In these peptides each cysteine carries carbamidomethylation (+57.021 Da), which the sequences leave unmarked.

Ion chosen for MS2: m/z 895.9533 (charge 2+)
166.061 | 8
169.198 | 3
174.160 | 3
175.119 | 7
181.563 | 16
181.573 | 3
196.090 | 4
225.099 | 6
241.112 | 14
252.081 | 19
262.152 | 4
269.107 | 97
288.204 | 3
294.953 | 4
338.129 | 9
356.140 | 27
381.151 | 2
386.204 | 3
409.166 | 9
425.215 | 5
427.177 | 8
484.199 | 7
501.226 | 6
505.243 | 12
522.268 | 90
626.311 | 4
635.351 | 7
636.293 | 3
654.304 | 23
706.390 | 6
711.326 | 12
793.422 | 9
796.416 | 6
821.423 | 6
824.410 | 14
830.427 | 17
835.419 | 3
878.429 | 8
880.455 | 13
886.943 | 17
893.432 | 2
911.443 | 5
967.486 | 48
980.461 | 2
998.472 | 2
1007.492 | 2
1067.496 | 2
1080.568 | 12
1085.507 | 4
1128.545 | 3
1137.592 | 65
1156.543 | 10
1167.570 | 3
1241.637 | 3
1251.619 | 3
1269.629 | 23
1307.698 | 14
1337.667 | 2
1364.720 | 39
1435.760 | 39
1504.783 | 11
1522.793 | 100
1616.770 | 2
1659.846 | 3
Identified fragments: 175.119 is y1 | 225.099 is int HS | 241.112 is a2 | 262.152 is y2 | 269.107 is b2 | 338.129 is b3-18 | 356.140 is b3 | 386.204 is int SAGK[+42.0106] | 409.166 is b4-18 | 425.215 is y3 | 427.177 is b4 | 484.199 is b5 | 505.243 is y4-17 | 522.268 is y4 | 626.311 is b13-18(2+) | 635.351 is y5 | 636.293 is b6-18 | 654.304 is b6 | 706.390 is y6 | 711.326 is b7 | 793.422 is y7 | 796.416 is a8 | 821.423 is y16-18(2+) | 824.410 is b8 | 830.427 is y16(2+) | 880.455 is y8 | 886.943 is precursor-18(2+) | 893.432 is b9-18 | 911.443 is b9 | 967.486 is y9 | 980.461 is b10-18 | 998.472 is b10 | 1067.496 is b11-18 | 1080.568 is y10 | 1085.507 is b11 | 1128.545 is a12 | 1137.592 is y11 | 1156.543 is b12 | 1241.637 is a13 | 1251.619 is b13-18 | 1269.629 is b13 | 1307.698 is y12 | 1364.720 is y13 | 1435.760 is y14 | 1504.783 is y15-18 | 1522.793 is y15 | 1616.770 is b16 | 1659.846 is y16
Peptide call: MHSAGK[+42.0106]GISSSAIPYSR (prob. 99%)
Modified residues: acetylation on K6 | Theoretical neutral mass: 1789.8781 Da | Mass error: +7.8 ppm | Share of listed intensity explained: 90% | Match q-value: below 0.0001 | Protein: Small ribosomal subunit protein uS15 (RPS13, P05756) | Position in protein: 4-20 | Species: Saccharomyces cerevisiae

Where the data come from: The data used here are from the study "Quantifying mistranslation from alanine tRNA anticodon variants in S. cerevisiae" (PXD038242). Species sampled: Saccharomyces cerevisiae. The sample: material: cells; medium: medium lacking leucine and uracil. The digest was prepared with trypsin. Fragmentation was carried out by HCD, with Orbitrap Eclipse as the instrument.